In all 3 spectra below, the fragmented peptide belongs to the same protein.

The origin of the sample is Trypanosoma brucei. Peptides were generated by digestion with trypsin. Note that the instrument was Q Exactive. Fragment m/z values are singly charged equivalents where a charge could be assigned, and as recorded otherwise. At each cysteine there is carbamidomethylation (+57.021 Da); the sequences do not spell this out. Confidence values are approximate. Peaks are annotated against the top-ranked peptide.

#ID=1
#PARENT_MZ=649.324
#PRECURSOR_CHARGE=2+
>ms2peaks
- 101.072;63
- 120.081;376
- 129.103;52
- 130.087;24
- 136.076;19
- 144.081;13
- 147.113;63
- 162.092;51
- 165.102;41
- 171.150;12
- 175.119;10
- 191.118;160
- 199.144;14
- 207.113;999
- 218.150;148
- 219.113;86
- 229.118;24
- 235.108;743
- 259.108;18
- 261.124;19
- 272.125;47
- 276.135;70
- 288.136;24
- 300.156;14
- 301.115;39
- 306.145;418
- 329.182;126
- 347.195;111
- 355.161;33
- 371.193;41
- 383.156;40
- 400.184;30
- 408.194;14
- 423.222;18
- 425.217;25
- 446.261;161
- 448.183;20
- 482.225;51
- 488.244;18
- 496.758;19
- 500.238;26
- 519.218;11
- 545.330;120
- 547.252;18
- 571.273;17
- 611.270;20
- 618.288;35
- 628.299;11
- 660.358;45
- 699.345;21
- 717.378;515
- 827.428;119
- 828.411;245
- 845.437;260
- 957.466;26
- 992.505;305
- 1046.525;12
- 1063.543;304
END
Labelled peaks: 147.113 -> y1, 218.150 -> y2, 347.195 -> y3, 446.261 -> y4, 545.330 -> y5, 660.358 -> y6, 717.378 -> y7, 845.437 -> y8, 423.222 -> y8(2+), 992.505 -> y9, 496.758 -> y9(2+), 1063.543 -> y10, 235.108 -> b2, 306.145 -> b3, 129.103 -> y1-18, 130.087 -> y1-17, 329.182 -> y3-18, 827.428 -> y8-18, 828.411 -> y8-17, 488.244 -> y9-17(2+), 1046.525 -> y10-17, 288.136 -> b3-18, 207.113 -> a2, 171.150 -> VV-28 internal, 191.118 -> FA-28 internal, 199.144 -> VV internal, 219.113 -> FA internal, 229.118 -> VE internal, 272.125 -> GDV internal, 276.135 -> FQ internal, 300.156 -> VEA internal, 301.115 -> QGD internal, 371.193 -> GDVV internal, 400.184 -> QGDV internal, 448.183 -> FQGD internal, 101.072 -> immonium Q, 120.081 -> immonium F
Assignment: SFAFQGDVVEAK, 99%

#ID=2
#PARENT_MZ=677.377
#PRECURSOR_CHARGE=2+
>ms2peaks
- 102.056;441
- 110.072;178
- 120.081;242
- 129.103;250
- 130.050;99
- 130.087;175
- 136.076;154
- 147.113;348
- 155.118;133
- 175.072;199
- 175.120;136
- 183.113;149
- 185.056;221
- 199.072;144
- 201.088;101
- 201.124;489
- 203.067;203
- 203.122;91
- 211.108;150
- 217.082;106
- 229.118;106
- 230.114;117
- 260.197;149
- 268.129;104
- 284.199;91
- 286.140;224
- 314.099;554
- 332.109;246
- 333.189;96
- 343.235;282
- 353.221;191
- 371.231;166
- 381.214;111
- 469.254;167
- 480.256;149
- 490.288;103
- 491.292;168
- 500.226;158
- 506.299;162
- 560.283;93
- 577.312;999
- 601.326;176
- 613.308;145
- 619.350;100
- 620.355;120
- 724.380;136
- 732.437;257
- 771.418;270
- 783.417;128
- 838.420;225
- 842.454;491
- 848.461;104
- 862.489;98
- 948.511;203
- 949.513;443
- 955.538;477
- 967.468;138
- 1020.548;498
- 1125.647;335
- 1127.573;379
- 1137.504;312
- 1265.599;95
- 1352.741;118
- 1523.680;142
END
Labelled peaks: 147.113 -> y1, 343.235 -> y3, 506.299 -> y4, 771.418 -> y7, 842.454 -> y8, 955.538 -> y9, 1125.647 -> y11, 229.118 -> b2, 286.140 -> b3, 848.461 -> b9, 129.103 -> y1-18, 130.087 -> y1-17, 211.108 -> b2-18, 268.129 -> b3-18, 381.214 -> b4-18, 102.056 -> a1, 201.124 -> a2, 284.199 -> GLL internal, 110.072 -> immonium H, 136.076 -> immonium Y
Assignment: EVGLLAGHAYPVK, 99%

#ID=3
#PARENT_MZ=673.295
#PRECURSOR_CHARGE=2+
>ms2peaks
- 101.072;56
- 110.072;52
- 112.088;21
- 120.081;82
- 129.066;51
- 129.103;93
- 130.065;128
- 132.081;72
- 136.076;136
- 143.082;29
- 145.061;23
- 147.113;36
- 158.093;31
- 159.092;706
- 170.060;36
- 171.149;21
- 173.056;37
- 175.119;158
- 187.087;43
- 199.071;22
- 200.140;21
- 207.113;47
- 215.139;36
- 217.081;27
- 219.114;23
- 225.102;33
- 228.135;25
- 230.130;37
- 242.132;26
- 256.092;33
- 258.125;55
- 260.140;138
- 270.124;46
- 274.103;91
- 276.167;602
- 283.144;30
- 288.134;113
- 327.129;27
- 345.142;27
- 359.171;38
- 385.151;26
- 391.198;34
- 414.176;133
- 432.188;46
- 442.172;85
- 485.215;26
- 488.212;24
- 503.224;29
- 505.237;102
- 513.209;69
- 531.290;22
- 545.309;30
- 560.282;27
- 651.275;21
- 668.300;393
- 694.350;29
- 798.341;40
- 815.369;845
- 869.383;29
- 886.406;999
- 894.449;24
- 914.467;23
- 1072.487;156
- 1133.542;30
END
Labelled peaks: 175.119 -> y1, 276.167 -> y2, 391.198 -> y3, 505.237 -> y4, 668.300 -> y5, 815.369 -> y6, 886.406 -> y7, 1072.487 -> y8, 173.056 -> b2, 274.103 -> b3, 158.093 -> y1-17, 488.212 -> y4-17, 651.275 -> y5-17, 798.341 -> y6-17, 869.383 -> y7-17, 256.092 -> b3-18, 442.172 -> b4-18, 513.209 -> b5-18, 145.061 -> a2, 199.071 -> DT-18 internal, 217.081 -> DT internal, 219.114 -> AF internal, 230.130 -> WA-28 internal, 258.125 -> WA internal, 260.140 -> TW-28 internal, 270.124 -> TW-18 internal, 288.134 -> TW internal, 359.171 -> TWA internal, 112.088 -> immonium R-17, 120.081 -> immonium F, 136.076 -> immonium Y, 159.092 -> immonium W
Assignment: GDTWAFYNDTR, 99%

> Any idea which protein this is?
Calpain, putative cysteine peptidase, Clan CA, family C2, putative (TB927.1.2120, Q4GZ09).

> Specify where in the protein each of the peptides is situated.
GDTWAFYNDTR (102-112), EVGLLAGHAYPVK (446-458), SFAFQGDVVEAK (687-698).

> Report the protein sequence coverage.
5% of the protein: 36 of 732 residues.